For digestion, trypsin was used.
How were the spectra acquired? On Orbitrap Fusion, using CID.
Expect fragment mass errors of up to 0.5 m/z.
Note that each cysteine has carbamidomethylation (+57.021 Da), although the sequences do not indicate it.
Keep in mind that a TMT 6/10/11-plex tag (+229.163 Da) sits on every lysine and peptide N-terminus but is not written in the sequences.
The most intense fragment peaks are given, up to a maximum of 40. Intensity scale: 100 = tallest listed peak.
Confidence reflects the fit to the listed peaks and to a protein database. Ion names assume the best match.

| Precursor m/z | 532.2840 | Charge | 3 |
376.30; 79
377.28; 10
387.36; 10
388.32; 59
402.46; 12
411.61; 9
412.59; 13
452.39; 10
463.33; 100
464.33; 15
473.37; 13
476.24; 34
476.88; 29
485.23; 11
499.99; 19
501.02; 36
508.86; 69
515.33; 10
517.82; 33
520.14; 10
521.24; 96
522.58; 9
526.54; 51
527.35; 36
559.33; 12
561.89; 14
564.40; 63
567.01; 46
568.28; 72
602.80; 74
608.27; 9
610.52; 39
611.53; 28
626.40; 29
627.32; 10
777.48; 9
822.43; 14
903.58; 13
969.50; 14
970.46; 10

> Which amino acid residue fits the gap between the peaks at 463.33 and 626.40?
The gap equals 163.07 and corresponds to tyrosine (Y), which has a residue mass of 163.06.

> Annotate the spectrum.
376.30: y1 +K, 463.33: y2 +S, 626.40: y3 +Y, 387.36: y4^2 +F, 521.24: b2 +MC, 608.27: b3 +S, 822.43: b5 +LT, 411.61: b5^2, 969.50: b6 +F, 485.23: b6^2, 567.01: b7^2 +Y, 610.52: b8^2 +S, 476.24: b6-H2O^2, 526.54: precursor-H2O^3, 377.28: y1 iso1, 464.33: y2 iso1, 627.32: y3 iso1, 970.46: b6 iso1

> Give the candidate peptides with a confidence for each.
MCSLTFYSK (almost certain)

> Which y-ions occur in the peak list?
y1, y2, y3 and y4.

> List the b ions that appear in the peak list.
b2, b3, b5, b6, b7 and b8.